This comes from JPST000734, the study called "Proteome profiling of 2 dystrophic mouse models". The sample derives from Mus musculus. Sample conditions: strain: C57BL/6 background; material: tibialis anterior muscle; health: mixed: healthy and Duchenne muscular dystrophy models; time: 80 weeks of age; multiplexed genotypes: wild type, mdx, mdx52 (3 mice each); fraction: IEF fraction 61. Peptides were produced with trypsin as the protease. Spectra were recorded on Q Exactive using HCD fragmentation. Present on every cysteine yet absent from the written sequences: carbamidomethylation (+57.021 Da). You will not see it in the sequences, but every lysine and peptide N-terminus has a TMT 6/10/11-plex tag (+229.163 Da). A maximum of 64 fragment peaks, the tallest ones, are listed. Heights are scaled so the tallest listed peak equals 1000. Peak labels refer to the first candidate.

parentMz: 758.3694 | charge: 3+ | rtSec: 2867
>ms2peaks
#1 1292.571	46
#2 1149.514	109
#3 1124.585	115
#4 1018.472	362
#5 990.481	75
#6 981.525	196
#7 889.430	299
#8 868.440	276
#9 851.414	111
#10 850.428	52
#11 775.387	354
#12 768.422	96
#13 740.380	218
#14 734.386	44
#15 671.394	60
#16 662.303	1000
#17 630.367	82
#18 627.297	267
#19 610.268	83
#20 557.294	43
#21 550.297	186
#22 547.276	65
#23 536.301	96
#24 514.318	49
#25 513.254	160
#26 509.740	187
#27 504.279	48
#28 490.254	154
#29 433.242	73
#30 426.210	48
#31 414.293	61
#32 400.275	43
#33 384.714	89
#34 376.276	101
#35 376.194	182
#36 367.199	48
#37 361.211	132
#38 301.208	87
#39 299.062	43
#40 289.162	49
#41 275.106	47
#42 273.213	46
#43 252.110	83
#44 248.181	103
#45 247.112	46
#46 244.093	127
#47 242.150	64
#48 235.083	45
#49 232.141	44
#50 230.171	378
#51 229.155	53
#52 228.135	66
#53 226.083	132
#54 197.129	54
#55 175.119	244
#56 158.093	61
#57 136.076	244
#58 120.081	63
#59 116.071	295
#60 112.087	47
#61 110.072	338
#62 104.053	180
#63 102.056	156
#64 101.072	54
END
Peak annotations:
y1	175.12
y2	289.16
y3	376.19
y4	513.25
y5	627.30
y6	740.38
y7	868.44
y8	981.53
y9	1124.59
b1	361.21
b2	490.25
b3	547.28
b4	662.30
b5	775.39
b6	889.43
b7	1018.47
b8	1149.51
b9	1292.57
y1-NH3	158.09
y5-NH3	610.27
y7-H2O	850.43
y7-NH3	851.41
y7-NH3 2+	426.21
a7	990.48
NE-H2O internal	226.08
LN internal	228.14
IQ internal	242.15
NE internal	244.09
ME(me)-CO internal	247.11
NH internal	252.11
ME(me) internal	275.11
Q immonium	101.07
E immonium	102.06
M immonium	104.05
H immonium	110.07
R-NH3 immonium	112.09
whole tag	230.17
Peptide candidates: {"MEGDLNEME(me)IQLNHSNR": "90%"}
PTMs: methylation on E9; Elemental formula: C90[13C]4H154N27[15N]O33S2; Monoisotopic mass: 2272.0779 Da; Precursor error: +3.7 ppm; Share of listed intensity explained: 73%; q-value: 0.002